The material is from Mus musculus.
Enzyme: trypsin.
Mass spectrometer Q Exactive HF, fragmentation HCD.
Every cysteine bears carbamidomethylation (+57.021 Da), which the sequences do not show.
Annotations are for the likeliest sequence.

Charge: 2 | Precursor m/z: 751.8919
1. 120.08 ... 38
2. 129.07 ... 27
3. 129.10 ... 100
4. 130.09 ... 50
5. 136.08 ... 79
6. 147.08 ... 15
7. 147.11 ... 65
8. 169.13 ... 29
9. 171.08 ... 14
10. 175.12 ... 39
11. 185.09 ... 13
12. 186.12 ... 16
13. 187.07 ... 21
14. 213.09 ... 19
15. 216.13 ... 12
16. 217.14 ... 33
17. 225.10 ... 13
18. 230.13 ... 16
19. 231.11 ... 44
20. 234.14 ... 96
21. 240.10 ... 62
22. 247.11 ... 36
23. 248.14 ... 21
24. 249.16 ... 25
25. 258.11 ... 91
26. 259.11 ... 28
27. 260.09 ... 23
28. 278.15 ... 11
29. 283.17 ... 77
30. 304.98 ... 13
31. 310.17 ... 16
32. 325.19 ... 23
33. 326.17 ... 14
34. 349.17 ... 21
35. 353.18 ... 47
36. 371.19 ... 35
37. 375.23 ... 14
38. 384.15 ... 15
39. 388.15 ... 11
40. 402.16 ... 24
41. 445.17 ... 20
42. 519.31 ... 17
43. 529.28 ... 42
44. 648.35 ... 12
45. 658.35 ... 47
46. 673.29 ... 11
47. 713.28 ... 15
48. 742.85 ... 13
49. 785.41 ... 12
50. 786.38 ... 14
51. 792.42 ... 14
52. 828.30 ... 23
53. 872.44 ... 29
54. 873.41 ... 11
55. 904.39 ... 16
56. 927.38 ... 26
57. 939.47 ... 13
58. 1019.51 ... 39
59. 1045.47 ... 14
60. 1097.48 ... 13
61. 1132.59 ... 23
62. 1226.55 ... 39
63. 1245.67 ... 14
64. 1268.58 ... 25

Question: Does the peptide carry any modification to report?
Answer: No modification to report.

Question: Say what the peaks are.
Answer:
y1: 147.11
y2: 234.14
y5: 519.31
y6: 648.35
y7: 785.41
y8: 872.44
y9: 1019.51
y10: 1132.59
y11: 1245.67
b2: 258.11
b3: 371.19
y1-H2O: 129.10
y1-NH3: 130.09
y2-H2O: 216.13
b2-H2O: 240.10
b3-H2O: 353.18
immonium F: 120.08

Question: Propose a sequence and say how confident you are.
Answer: EQLLFSHETALSK
ID confidence: almost certain

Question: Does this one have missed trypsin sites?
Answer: No site was missed.

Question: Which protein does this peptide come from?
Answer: Coiled-coil domain-containing protein 138 (Ccdc138, Q0VF22), residues 232 to 244.

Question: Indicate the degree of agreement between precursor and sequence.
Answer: Theoretical m/z 751.8961; mass error -5.6 ppm.

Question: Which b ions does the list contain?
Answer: b2 and b3.